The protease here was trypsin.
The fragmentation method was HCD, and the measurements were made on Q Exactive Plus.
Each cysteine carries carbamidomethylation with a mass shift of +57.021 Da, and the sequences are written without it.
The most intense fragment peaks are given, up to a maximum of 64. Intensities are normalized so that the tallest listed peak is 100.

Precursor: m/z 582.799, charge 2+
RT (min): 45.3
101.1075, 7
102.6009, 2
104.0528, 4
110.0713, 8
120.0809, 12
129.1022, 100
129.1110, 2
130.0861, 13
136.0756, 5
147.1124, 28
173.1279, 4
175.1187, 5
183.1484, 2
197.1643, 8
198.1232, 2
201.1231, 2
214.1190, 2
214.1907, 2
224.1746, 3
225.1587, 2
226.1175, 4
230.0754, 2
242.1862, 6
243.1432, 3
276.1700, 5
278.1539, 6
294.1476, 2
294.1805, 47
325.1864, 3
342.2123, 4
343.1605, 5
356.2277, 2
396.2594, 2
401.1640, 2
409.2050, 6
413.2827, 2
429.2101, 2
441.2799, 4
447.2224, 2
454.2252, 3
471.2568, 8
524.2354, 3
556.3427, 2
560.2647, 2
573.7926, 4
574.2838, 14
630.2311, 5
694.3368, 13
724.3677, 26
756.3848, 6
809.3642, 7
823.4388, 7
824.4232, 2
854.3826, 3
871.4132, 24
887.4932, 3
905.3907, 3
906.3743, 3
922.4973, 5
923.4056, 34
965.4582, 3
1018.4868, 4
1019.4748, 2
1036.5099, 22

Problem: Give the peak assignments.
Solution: 147.1124 is y1, 294.1805 is y2, 409.2050 is y3, 524.2354 is y4, 694.3368 is y6, 809.3642 is y7, 923.4056 is y8, 242.1862 is b2, 356.2277 is b3, 471.2568 is b4, 756.3848 is b7, 871.4132 is b8, 1018.4868 is b9, 129.1022 is y1-H2O, 130.0861 is y1-NH3, 276.1700 is y2-H2O, 905.3907 is y8-H2O, 906.3743 is y8-NH3, 1019.4748 is y9-NH3, 224.1746 is b2-H2O, 225.1587 is b2-NH3, 454.2252 is b4-NH3, 854.3826 is b8-NH3, 101.1075 is a1, 214.1907 is a2, 573.7926 is p-H2O++, 574.2838 is p-NH3++, 230.0754 is int. ND, 343.1605 is int. IND, 401.1640 is int. DLGD, 120.0809 is immonium F

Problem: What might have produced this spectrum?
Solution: KINDLGDDFK
How sure: confident
Runners-up: none found
Probably mixed in: KNVVPYSVMK (2+, m/z 582.82): 243.1432 is b2, 278.1539 is y2, 342.2123 is b3, 441.2799 is b4, 724.3677 is y6, 823.4388 is y7, 887.4932 is b8